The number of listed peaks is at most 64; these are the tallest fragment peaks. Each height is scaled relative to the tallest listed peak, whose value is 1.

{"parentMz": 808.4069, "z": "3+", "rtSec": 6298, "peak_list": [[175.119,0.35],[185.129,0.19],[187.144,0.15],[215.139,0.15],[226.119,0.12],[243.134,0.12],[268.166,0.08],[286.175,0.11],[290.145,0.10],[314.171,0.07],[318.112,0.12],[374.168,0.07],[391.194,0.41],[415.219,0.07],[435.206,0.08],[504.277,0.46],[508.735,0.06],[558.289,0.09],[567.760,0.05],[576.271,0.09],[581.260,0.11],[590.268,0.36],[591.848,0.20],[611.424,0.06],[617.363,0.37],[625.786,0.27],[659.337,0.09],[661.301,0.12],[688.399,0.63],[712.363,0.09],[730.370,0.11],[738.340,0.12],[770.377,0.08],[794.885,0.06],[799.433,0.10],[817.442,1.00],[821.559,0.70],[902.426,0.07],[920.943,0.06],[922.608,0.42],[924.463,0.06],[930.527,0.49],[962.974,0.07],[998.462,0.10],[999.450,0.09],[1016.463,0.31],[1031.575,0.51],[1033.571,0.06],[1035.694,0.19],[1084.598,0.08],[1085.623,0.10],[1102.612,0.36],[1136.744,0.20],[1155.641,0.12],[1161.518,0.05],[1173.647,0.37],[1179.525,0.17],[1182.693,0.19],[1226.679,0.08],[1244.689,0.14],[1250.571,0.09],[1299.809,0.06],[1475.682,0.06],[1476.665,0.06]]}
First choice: ALTGSQTAGDNYAAATLEAILTDR [99%]
PTMs: none; Error: +0.5 ppm; Share of listed intensity explained: 66%; Bonds covered: 19 of 23; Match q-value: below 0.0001; Stretches of unproven order: A1-L2, G4-Q6, G9-D10
Fragment ions:
y1 175.119
b2 185.129
internal LT-28 187.144
internal LT 215.139
internal LE 243.134
b3-18 268.166
b3 286.175
y2 290.145
internal LEA 314.171
y3-17 374.168
y3 391.194
internal ATLE 415.219
y4 504.277
b6 558.289
y5 617.363
b7 659.337
y6 688.399
b8-18 712.363
b8 730.370
y7-18 799.433
y7 817.442
b10 902.426
y18-18^2 924.463
y8 930.527
b11-18 998.462
b11 1016.463
y9 1031.575
y10-18 1084.598
y10 1102.612
y11-18 1155.641
b12-18 1161.518
y11 1173.647
b12 1179.525
y12-18 1226.679
y12 1244.689
b13 1250.571
b16-18 1475.682
b16-17 1476.665

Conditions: The sample was prepared from Paracoccus denitrificans SD1. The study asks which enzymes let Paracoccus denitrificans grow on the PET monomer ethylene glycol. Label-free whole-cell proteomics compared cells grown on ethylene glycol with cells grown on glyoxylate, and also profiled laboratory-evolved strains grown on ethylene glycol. Protease used: trypsin. MS instrument: Orbitrap Exploris 480 | fragmentation: HCD.